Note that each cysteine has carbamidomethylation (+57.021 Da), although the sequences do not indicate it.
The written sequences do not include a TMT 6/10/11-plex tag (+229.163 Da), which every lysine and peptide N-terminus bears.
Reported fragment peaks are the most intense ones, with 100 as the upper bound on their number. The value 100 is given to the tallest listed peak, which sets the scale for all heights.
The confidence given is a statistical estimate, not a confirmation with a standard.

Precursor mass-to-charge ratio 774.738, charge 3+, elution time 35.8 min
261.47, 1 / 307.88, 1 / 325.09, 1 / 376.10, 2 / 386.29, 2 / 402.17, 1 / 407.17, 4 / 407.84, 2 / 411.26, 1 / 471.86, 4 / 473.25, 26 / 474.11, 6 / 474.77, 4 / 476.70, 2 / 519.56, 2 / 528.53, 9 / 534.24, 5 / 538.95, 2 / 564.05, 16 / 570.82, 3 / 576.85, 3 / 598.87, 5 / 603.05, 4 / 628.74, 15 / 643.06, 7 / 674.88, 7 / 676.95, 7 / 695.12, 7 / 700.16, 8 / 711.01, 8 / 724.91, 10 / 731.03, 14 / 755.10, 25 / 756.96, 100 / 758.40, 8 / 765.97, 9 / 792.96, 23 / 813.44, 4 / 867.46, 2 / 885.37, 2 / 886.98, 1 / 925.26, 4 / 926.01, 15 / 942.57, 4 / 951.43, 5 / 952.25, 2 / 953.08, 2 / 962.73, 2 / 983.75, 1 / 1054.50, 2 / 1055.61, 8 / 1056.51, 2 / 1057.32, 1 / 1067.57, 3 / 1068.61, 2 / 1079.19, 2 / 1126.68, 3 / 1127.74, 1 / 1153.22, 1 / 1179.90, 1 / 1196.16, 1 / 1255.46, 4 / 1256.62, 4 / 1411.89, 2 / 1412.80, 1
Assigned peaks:
y1 +K	376.10
y2 +P	473.25
y5 +PNE	813.44
y5++	407.17
y7 +SS[Phospho]	1067.57
y7++	534.24
y8++ +E	598.87
b6	885.37
b7 +G	942.57
b8 +L	1055.61
b8++	528.53
b9 +A	1126.68
b9++	564.05
b10++ +E	628.74
b6-H2O	867.46
b8-H2O++	519.56
b12-H3PO4	1411.89
b13-H3PO4++	755.10
y2 isotope	474.11
b8 isotope	1056.51
y7 isotope	1068.61
b9 isotope	1127.74
b12-H3PO4 isotope	1412.80
Suggested sequence: SVNEILGLAESS[Phospho]PNEPK (prob. 80%); else SVNEILGLAES[Phospho]SPNEPK (prob. 20%)
The fragments leave the site open.
Protein: Caspase activity and apoptosis inhibitor 1 (CAAP1, Q9H8G2); Protein positions: 301-317; Taxon: Homo sapiens

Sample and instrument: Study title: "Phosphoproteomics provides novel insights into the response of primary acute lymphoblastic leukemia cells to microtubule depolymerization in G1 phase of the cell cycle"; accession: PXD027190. Species of origin: Homo sapiens. Sample conditions: strain: ALL-5 primary acute lymphoblastic leukemia cells; material: cells (G1 phase, elutriated); health: acute lymphoblastic leukemia; medium: Iscove's Modified Dulbecco's Medium with supplements; extract: phosphopeptide enriched (TiO2 and Fe-NTA). Protease used: trypsin. MS instrument: Orbitrap Fusion Lumos. Low-resolution MS/MS; allow 0.5 m/z on fragment masses.